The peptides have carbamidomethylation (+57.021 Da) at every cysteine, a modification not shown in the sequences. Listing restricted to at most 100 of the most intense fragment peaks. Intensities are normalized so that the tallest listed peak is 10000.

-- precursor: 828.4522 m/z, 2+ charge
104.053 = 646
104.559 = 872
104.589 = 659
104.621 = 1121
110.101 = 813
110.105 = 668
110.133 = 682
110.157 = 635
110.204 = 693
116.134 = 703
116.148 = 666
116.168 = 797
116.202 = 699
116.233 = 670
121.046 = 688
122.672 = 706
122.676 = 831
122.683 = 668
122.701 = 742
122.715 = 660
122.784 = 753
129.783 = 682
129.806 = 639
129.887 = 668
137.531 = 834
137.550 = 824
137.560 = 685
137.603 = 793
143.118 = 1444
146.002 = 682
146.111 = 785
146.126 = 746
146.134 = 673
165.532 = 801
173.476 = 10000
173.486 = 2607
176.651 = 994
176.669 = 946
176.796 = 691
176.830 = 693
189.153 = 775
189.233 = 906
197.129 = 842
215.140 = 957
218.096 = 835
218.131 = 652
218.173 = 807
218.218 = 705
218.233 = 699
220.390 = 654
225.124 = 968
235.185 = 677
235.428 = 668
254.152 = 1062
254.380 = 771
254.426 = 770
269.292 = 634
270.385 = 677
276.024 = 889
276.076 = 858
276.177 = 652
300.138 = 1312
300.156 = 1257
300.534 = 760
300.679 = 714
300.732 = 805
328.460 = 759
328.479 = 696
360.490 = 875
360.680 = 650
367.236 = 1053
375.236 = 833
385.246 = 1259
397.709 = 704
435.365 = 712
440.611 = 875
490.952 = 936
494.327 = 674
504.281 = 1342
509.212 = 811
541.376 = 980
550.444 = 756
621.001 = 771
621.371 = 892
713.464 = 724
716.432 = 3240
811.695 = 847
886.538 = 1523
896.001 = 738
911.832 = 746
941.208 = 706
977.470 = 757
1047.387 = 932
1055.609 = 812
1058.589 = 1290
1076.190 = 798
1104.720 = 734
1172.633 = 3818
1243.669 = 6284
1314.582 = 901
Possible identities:
#1 ELGIANGDAVVLESLR (99%)
Calculated mass: 1654.8890 Da; Matched intensity: 21%; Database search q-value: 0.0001; Protein match: Formate dehydrogenase, alpha subunit, selenocysteine-containing (fdnG-2, Q728X0); Location: 917-932; Precursor neutral mass: 1654.890 Da; Order not fixed by the main ion series: E1-G3, G7-D8, A9-V10, V11-L12, S14-R16
Matched peaks:
- y3, 375.236
- y4, 504.281
- y6, 716.432
- y8, 886.538
- y10, 1058.589
- y11, 1172.633
- y12, 1243.669
- b3, 300.156
- b2-H2O, 225.124
- a2, 215.140

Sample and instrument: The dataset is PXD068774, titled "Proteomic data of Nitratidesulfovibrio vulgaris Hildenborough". Sample from Nitratidesulfovibrio vulgaris str. Hildenborough. Sample conditions: strain: Hildenborough DSM 644; material: whole cell pellet; treatment: no sulfamethoxazole; dose: 0 µM; medium: hydrogen, acetate, sulfate; time: day 31, late stationary phase; extract: tryptic digest of crude extract. Protease for the digest: trypsin. Instrument: Orbitrap Fusion; fragmentation: HCD.